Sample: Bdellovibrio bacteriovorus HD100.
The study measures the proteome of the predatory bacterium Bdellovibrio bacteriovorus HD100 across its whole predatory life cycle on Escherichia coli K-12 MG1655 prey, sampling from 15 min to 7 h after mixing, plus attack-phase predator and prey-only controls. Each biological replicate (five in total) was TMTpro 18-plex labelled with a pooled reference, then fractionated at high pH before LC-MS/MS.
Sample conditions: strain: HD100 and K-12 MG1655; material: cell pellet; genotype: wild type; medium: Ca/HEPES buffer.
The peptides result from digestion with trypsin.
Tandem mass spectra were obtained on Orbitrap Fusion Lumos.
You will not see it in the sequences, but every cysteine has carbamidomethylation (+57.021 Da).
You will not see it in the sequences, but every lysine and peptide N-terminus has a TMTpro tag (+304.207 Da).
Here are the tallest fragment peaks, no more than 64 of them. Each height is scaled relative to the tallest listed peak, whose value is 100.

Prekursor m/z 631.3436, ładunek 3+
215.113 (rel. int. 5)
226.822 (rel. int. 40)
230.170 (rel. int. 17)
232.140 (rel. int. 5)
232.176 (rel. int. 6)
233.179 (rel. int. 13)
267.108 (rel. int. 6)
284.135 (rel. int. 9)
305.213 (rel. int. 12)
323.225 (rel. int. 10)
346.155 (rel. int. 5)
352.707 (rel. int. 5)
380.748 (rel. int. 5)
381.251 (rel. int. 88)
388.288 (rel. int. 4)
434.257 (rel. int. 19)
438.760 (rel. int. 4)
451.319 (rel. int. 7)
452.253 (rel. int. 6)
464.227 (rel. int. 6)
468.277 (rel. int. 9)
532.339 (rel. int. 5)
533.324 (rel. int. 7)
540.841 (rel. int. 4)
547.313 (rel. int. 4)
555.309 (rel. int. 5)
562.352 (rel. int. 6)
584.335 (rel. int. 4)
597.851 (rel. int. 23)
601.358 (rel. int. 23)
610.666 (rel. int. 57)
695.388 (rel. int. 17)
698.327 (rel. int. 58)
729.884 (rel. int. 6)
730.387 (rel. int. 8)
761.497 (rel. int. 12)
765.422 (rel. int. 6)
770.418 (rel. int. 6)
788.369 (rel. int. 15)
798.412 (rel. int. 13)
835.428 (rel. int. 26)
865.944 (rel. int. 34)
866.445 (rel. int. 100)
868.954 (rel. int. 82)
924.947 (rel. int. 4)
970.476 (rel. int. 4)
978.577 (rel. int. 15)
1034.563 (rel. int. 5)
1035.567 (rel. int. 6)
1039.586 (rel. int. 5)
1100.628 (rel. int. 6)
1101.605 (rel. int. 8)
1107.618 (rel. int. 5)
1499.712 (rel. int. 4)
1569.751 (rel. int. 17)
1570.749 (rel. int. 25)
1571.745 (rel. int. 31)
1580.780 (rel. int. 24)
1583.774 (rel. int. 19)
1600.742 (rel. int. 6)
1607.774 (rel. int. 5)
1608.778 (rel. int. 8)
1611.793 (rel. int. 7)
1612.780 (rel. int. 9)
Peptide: EVNKDSFTMGR
Confidence: strong
Formula: C69[13C]14H136N18[15N]4O25S
Precursor error: -1.5 ppm
Bonds covered: 6 of 10
Organism: Bdellovibrio bacteriovorus
Interpreted peaks:
ion	m/z
y_2-NH3	215.113
y_2	232.140
tag ion	305.213
y_3-NH3	346.155
b_1	434.257
y_4	464.227
b_2	533.324
b_5²⁺	597.851
y_6	698.327
y_10²⁺	729.884
y_10²⁺+i	730.387
b_8²⁺	765.422